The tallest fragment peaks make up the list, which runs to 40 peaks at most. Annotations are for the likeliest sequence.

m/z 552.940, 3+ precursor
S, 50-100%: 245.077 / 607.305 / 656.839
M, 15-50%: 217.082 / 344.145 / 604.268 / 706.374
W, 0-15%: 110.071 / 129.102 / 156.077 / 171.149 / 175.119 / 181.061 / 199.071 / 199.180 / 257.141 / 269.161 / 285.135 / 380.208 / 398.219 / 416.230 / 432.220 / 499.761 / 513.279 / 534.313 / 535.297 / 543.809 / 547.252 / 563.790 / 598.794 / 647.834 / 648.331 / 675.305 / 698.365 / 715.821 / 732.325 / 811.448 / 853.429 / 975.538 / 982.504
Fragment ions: 175.119 is y1; 199.180 is a2; 269.161 is b5-NH3^2; 432.220 is y4; 547.252 is y5; 604.268 is y6; 675.305 is y7; 715.821 is y15^2; 732.325 is y8; 811.448 is b8; 982.504 is b10
Candidate: LLNRGAGENGAGDGAER
Assignment confidence: 0.90
Alternative assignments: DEVVSQQNSRPSGPR as its M+1 isotope (0.05)
Another sequence also explains some of the peaks.
Intensity explained: 12%
Protein match: AsmA-like C-terminal domain-containing protein (Amuc_1323, B2UKM4)
Measured neutral mass: 1655.798 Da
Order not shown by the fragments: N3-E8, G14-E16

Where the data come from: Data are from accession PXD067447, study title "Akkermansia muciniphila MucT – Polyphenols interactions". Species of origin: Akkermansia muciniphila ATCC BAA-835. Sample conditions: strain: MucT (ATCC BAA-835); material: cells; medium: basal medium; treatment: vehicle control; time: 12 h. Proteins were cut into peptides with trypsin. The instrument in this experiment was Orbitrap Exploris 480; ions were fragmented by HCD.